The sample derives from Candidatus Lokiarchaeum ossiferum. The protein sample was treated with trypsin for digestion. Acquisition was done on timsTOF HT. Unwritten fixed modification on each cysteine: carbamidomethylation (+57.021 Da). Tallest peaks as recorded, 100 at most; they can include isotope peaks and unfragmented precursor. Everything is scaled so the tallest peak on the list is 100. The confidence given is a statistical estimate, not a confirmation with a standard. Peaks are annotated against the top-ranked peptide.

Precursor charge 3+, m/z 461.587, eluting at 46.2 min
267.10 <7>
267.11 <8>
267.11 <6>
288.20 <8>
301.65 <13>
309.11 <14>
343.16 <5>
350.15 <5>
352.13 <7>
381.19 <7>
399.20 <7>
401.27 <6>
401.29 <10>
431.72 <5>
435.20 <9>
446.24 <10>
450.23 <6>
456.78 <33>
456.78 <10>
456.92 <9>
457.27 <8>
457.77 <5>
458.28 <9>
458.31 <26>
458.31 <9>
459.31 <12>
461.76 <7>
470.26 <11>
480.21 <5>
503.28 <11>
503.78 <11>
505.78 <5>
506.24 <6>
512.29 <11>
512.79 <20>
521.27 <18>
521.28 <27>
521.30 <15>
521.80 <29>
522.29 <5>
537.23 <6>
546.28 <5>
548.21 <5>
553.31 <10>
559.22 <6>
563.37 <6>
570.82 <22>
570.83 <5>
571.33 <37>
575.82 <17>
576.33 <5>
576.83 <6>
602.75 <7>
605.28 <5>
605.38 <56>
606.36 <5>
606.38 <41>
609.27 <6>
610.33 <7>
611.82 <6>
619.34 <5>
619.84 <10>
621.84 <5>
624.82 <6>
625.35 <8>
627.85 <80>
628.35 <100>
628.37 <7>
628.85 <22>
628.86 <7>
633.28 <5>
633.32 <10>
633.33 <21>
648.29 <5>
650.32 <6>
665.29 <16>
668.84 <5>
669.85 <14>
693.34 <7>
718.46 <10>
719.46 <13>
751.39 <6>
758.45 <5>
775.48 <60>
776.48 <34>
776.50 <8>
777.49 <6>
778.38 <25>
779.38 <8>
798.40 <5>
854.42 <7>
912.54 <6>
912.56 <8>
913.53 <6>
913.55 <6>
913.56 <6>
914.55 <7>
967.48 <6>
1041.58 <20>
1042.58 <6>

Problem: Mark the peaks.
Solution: y2 +IR at 288.20 | y3 +I at 401.29 | y4 +G at 458.31 | y5 +F at 605.38 | y6 +I at 718.46 | y7 +G at 775.48 | y8 +H at 912.54 | y8 2+ at 456.78 | y9 +E at 1041.58 | y9 2+ at 521.30 | y10 2+ +V at 570.83 | y11 2+ +N at 627.85 | b7 at 665.29 | b8 +I at 778.38 | y7-NH3 at 758.45 | y9-H2O 2+ at 512.29 | y9-NH3 2+ at 512.79 | y11-NH3 2+ at 619.34 | int(NVE) at 343.16 | int(NVEH) at 480.21 | y4 13C at 459.31 | y5 13C at 606.38 | y11 2+ 13C at 628.35 | y11 2+ 13C2 at 628.85 | y11 2+ 13C2 at 628.86 | y7 13C at 776.48 | y7 13C2 at 777.49 | b8 13C at 779.38 | y8 13C at 913.55 | y9 13C at 1042.58

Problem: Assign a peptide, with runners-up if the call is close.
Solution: GANVEHGIFGIIR
Conf.: 99%

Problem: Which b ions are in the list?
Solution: b7 and b8.

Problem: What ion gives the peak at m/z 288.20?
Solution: mz=288.20; ion=y2; description=the last 2 residues (IR), charge 1+

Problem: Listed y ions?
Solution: y2, y3, y4, y5, y6, y7, y8, y9, y10 and y11.